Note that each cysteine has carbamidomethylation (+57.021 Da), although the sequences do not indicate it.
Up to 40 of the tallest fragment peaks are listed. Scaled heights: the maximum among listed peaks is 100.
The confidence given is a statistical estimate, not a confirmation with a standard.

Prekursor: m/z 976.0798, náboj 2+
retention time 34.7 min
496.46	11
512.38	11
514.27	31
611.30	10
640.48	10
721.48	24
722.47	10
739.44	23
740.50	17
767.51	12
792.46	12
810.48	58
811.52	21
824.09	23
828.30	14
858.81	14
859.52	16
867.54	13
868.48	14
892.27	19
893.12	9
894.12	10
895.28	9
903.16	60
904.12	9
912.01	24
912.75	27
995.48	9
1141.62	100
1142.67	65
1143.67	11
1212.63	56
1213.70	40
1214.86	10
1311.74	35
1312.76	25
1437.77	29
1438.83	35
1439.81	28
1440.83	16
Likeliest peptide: APKSKKVAPSPFAQPKAAK
Estimated probability: 99%
Other possibilities: none found
Chemical formula: C90H151N25O23
Theoretical neutral mass: 1950.1415 Da
Precursor mass error: +1.8 ppm
Share of listed intensity explained: 70%
Cleavages seen: 8 of 18
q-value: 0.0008
Species: Schizosaccharomyces pombe
Observed mass: 1950.145 Da
Residues the ladder does not order: A1-P2, K3-K5, P9-Q14, P15-A17
Peaks accounted for:
514.27  y5
1141.62  y11
1212.63  y12
1311.74  y13
1439.81  y14
892.27  y17++
512.38  b5
640.48  b6
739.44  b7
810.48  b8
1437.77  b14
867.54  b17++
903.16  b18++
721.48  b7-H2O
792.46  b8-H2O
811.52  b8 iso1
1142.67  y11 iso1
1213.70  y12 iso1
1312.76  y13 iso1
1440.83  y14 iso1

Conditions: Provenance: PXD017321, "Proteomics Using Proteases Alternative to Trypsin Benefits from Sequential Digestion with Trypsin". In terms of species, the sample is from Schizosaccharomyces pombe OY26. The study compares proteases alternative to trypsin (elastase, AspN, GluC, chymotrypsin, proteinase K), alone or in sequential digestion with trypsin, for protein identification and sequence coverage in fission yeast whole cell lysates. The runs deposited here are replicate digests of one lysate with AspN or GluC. Sample conditions: strain: oy26; material: whole cell lysate; extract: in-gel digest with AspN. Protein cleavage by Asp-N. The mass spectrometer used was LTQ Orbitrap Elite, with CID as the fragmentation method. Fragment m/z values are accurate only to about 0.5.